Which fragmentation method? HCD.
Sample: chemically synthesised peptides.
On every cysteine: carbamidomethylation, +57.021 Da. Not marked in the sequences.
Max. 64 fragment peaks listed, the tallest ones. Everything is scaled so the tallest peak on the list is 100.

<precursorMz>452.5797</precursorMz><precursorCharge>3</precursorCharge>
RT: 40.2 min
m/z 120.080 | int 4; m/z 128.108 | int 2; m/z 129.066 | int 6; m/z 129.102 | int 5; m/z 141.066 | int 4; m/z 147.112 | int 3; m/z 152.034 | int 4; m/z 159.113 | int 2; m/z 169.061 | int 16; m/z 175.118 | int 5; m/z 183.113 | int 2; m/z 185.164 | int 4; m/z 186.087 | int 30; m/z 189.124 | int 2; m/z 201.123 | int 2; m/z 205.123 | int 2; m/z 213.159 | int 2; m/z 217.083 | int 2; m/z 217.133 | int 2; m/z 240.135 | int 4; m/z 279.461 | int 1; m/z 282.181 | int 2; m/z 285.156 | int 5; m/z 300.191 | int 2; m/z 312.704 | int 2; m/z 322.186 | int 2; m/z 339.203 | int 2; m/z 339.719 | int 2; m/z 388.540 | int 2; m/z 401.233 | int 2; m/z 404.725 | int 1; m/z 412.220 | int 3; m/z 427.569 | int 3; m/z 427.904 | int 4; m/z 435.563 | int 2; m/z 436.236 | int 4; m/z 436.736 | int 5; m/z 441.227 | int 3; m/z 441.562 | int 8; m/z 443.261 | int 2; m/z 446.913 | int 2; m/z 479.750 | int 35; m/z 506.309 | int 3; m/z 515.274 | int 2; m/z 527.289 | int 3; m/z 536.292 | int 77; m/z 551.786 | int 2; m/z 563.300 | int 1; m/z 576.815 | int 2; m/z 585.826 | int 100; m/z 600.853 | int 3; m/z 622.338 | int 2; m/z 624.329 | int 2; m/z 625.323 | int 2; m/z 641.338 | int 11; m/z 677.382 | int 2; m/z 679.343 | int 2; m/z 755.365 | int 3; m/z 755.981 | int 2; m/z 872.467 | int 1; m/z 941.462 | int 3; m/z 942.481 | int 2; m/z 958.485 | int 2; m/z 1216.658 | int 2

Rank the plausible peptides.
1. GQVLSVMYRFR - 99%

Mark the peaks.
585.83 y9++, 536.29 y8++, 479.75 y7++, 186.09 b2+, 169.06 b2-NH3+, 641.34 y10-NH3++, 175.12 y1+, 285.16 b3+, 120.08 imm. F, 436.24 y6++, 185.16 internal VL-CO, 941.46 y7-NH3+, 527.29 y8-H2O++, 755.37 y5-NH3+, 624.33 y4-NH3+, 183.11 internal LS-H2O, 322.19 y2+, 213.16 internal VL, 958.49 y7+, 300.19 internal VLS, 282.18 internal VLS-H2O, 576.82 y9-H2O++, 201.12 internal LS

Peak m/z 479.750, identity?
m/z 479.750 is assigned as y7++, that is, the last 7 residues (SVMYRFR), charge 2+.

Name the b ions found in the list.
b2 and b3.

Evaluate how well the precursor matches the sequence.
The calculated value is m/z 452.5799, and the resulting error is -0.5 ppm.